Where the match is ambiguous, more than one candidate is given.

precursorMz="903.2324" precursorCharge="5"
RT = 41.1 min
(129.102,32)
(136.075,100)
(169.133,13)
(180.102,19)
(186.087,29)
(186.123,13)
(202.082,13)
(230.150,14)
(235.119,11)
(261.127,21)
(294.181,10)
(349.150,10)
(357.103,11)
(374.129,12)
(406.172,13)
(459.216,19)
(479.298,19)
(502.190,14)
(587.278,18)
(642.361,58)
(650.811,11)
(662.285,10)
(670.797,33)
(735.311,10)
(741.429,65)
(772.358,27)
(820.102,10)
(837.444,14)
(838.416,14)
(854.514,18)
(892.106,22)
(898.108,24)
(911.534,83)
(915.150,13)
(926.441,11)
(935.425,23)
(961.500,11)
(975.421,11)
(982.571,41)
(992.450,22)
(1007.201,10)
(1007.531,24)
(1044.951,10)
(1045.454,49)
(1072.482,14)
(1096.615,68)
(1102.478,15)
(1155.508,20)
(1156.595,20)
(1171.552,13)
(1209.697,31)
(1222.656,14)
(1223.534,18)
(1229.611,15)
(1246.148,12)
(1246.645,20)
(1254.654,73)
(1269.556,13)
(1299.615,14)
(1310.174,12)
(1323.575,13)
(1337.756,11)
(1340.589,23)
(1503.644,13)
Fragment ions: y_1-H2O at 129.10; immonium Y at 136.08; int. GQ at 186.09; int. SN at 202.08; b_2 at 230.15; y_2 at 294.18; int. GQY at 349.15; int. SNGD at 374.13; int. GQYG at 406.17; b_4 at 459.22; y_3 at 479.30; b_6 at 587.28; y_4 at 642.36; b_13-NH3++ at 662.29; b_13++ at 670.80; y_5 at 741.43; b_8 at 772.36; y_6 at 854.51; y_7 at 911.53; b_9 at 935.43; y_16++ at 961.50; b_10-NH3 at 975.42; y_8 at 982.57; b_10 at 992.45; y_9 at 1096.62; b_11 at 1155.51; y_19++ at 1156.60; y_10 at 1209.70; y_21-CH4SO++ at 1222.66; y_21-NH3++ at 1246.15; y_21-NH3++ iso1 at 1246.65; y_21++ at 1254.65; b_12 at 1269.56; y_22-NH3++ at 1310.17; y_11 at 1337.76; b_13 at 1340.59; b_14 at 1503.64
Potential peptides:
1. TKNDGAGQYGYNAYSNGDQPVYNIHNSM[Oxidation]VQLNAGIVYK[Carbamidomethyl]FK (leaning, 80%)
2. TKNDGAGQYGYNAYSNGDQPVYNIH[Oxidation]NSMVQLNAGIVYK[Carbamidomethyl]FK (doubtful, 5%)
The fragments leave the site open.

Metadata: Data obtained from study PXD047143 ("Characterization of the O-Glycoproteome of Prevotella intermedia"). Organism(s): Prevotella intermedia ATCC 25611 = DSM 20706. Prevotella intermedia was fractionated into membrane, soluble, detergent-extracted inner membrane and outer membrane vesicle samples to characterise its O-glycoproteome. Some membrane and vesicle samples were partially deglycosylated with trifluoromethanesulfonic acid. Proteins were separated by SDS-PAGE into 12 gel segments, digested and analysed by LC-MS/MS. Cleavage enzyme: trypsin. Acquisition was done on Orbitrap Fusion Lumos.